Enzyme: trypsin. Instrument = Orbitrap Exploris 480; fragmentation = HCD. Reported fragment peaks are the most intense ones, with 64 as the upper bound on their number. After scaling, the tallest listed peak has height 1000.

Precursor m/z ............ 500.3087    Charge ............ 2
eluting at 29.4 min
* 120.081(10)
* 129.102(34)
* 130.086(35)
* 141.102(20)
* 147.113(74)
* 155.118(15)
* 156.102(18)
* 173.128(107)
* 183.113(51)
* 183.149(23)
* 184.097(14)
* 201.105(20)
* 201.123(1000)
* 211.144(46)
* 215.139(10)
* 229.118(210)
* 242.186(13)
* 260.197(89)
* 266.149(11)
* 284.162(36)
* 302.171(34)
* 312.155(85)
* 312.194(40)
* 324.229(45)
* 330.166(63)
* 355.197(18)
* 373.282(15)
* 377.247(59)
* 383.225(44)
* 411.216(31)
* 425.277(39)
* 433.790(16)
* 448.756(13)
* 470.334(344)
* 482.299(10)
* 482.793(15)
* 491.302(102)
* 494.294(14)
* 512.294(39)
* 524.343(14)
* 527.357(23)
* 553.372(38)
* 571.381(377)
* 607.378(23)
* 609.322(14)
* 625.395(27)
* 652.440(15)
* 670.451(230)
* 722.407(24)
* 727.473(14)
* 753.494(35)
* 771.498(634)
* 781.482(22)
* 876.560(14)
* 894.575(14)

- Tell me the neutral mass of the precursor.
  Evaluating 2 × (m/z − 1.00728) gives 998.603 Da.

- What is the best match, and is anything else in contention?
  DLTVTPIIK
Match probability: 99%

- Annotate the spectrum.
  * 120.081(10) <?>
* 129.102(34) <y1-H2O>
* 130.086(35) <y1-NH3>
* 141.102(20) <?>
* 147.113(74) <y1>
* 155.118(15) <?>
* 156.102(18) <?>
* 173.128(107) <?>
* 183.113(51) <?>
* 183.149(23) <internal PI-CO>
* 184.097(14) <?>
* 201.105(20) <?>
* 201.123(1000) <a2>
* 211.144(46) <internal PI>
* 215.139(10) <internal LT>
* 229.118(210) <b2>
* 242.186(13) <y2-H2O>
* 260.197(89) <y2>
* 266.149(11) <?>
* 284.162(36) <?>
* 302.171(34) <a3>
* 312.155(85) <b3-H2O>
* 312.194(40) <internal TPI>
* 324.229(45) <internal PII>
* 330.166(63) <b3>
* 355.197(18) <?>
* 373.282(15) <y3>
* 377.247(59) <y7-H2O++>
* 383.225(44) <?>
* 411.216(31) <?>
* 425.277(39) <internal TPII>
* 433.790(16) <y8-H2O++>
* 448.756(13) <?>
* 470.334(344) <y4>
* 482.299(10) <?>
* 482.793(15) <?>
* 491.302(102) <precursor-H2O++>
* 494.294(14) <?>
* 512.294(39) <?>
* 524.343(14) <?>
* 527.357(23) <?>
* 553.372(38) <y5-H2O>
* 571.381(377) <y5>
* 607.378(23) <?>
* 609.322(14) <b6-H2O>
* 625.395(27) <?>
* 652.440(15) <y6-H2O>
* 670.451(230) <y6>
* 722.407(24) <b7-H2O>
* 727.473(14) <?>
* 753.494(35) <y7-H2O>
* 771.498(634) <y7>
* 781.482(22) <?>
* 876.560(14) <?>
* 894.575(14) <?>

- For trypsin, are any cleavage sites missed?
  Missed sites: 0.